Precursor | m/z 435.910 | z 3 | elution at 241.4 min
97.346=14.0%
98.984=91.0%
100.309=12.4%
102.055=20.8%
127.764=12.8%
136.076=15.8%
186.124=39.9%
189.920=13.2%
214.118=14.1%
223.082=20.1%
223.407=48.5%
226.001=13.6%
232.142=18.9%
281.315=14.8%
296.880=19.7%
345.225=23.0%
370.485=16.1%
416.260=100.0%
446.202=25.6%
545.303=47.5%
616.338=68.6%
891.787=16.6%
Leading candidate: NVYSLLAEALGR
Confidence: 50%
Also possible: NVYSLLAEAIGR (50%)
The I/L forms fit the peaks equally well.
Neutral mass: 1304.708 Da
Ion assignments (best match): immonium E 102.055, immonium Y 136.076, a2 186.124, b2 214.118, y2 232.142, y3 345.225, y4 416.260, b4-H2O 446.202, y5 545.303, y6 616.338

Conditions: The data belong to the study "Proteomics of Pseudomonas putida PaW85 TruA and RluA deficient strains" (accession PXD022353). Derived from Pseudomonas putida KT2440. Recorded for this sample: strain: PaW85 (KT2440 isogenic); material: whole cells; genotype: wild type; medium: M9 glucose + casamino acids; time: mid-log phase. The proteins were cleaved with trypsin. Spectra were acquired on LTQ Orbitrap XL.